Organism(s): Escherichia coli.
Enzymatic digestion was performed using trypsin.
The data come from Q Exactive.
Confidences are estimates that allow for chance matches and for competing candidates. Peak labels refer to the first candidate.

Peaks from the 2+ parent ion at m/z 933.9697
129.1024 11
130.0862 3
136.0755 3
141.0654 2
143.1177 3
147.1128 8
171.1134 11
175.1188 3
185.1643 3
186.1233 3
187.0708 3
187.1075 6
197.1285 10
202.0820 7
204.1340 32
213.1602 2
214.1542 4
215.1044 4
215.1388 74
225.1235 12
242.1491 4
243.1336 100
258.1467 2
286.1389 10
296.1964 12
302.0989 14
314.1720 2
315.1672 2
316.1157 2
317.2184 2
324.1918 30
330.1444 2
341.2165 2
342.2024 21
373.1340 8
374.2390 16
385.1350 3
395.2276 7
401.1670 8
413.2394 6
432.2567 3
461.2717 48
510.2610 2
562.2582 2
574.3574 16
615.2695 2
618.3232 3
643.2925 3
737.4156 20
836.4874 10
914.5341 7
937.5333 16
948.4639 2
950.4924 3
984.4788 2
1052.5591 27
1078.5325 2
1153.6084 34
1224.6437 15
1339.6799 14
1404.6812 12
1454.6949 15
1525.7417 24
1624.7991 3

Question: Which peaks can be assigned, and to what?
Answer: 147.11 y1 +K, 204.13 y2 +G, 317.22 y3 +I, 374.24 y4 +G, 461.27 y5 +S, 574.36 y6 +I, 737.42 y7 +Y, 836.49 y8 +V, 937.53 y9 +T, 1052.56 y10 +N[Deamidated], 1153.61 y11 +T, 1224.64 y12 +A, 1339.68 y13 +D, 1454.69 y14 +D, 1525.74 y15 +A, 1624.80 y16 +V, 243.13 b2 +EL, 342.20 b3 +V, 413.24 b4 +A, 643.29 b6 +DD, 129.10 y1-18, 130.09 y1-17, 186.12 y2-18, 187.11 y2-17, 225.12 b2-18, 324.19 b3-18, 395.23 b4-18, 215.14 a2, 143.12 internal-VA-28, 171.11 internal-VA, 185.16 internal-LV-28, 187.07 internal-AD, 213.16 internal-LV, 258.15 internal-ISG, 286.14 internal-VAD, 302.10 internal-ADD, 315.17 internal-SGIG, 373.13 internal-ADDA, 401.17 internal-VADD, 136.08 Imm-Y

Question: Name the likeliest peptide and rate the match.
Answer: ELVADDATN[Deamidated]TVYISGIGK - 99%

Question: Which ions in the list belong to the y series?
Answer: y1, y2, y3, y4, y5, y6, y7, y8, y9, y10, y11, y12, y13, y14, y15 and y16.

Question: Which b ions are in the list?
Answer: b2, b3, b4 and b6.

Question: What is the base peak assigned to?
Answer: m/z 243.1336 = b2; the first 2 residues (EL), charge 1+.

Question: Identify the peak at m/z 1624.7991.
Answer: At m/z 1624.7991 the ion is y16, which denotes the last 16 residues (VADDATNTVYISGIGK), charge 1+.